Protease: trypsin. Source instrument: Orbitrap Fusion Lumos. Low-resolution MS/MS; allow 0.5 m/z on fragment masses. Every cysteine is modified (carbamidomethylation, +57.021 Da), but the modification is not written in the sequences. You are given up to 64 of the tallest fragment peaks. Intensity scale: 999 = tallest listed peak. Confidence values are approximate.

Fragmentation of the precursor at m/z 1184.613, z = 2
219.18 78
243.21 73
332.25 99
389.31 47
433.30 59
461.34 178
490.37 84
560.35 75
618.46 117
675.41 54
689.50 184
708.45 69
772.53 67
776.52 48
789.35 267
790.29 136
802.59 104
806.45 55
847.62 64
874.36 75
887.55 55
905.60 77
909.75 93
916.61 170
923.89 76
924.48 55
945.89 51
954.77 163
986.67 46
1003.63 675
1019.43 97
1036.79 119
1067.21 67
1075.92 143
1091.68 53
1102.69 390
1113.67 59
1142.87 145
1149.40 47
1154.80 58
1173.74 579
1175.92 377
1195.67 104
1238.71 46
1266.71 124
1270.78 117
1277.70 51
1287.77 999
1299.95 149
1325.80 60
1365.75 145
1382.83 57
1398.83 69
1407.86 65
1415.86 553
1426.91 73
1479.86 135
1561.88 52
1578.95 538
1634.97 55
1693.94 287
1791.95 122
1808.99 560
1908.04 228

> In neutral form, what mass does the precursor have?
2367.211 Da, from (m/z − 1.00728) × 2.

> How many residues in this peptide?
21 residues in total.

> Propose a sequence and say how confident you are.
AFLEVDDYKNAVSNLAQTTLR
ID confidence: confident

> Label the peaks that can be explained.
219.18 = b(2); 332.25 = b(3); 389.31 = y(3); 433.30 = a(4); 461.34 = b(4); 490.37 = y(4); 560.35 = b(5); 618.46 = y(5); 675.41 = b(6); 689.50 = y(6); 708.45 = y(13)^2+; 772.53 = b(7)-H2O; 802.59 = y(7); 847.62 = y(15)^2+; 916.61 = y(8); 954.77 = y(17)^2+; 986.67 = y(9)-NH3; 1003.63 = y(9); 1019.43 = y(18)^2+; 1075.92 = y(19)^2+; 1102.69 = y(10); 1149.40 = y(20)^2+; 1173.74 = y(11); 1175.92 = precursor-H2O^2+; 1195.67 = b(10); 1238.71 = a(11); 1266.71 = b(11); 1270.78 = y(12)-NH3; 1287.77 = y(12); 1365.75 = b(12); 1398.83 = y(13)-NH3; 1415.86 = y(13); 1561.88 = y(14)-NH3; 1578.95 = y(14); 1693.94 = y(15); 1791.95 = y(16)-NH3; 1808.99 = y(16); 1908.04 = y(17)

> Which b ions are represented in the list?
b2, b3, b4, b5, b6, b10, b11 and b12.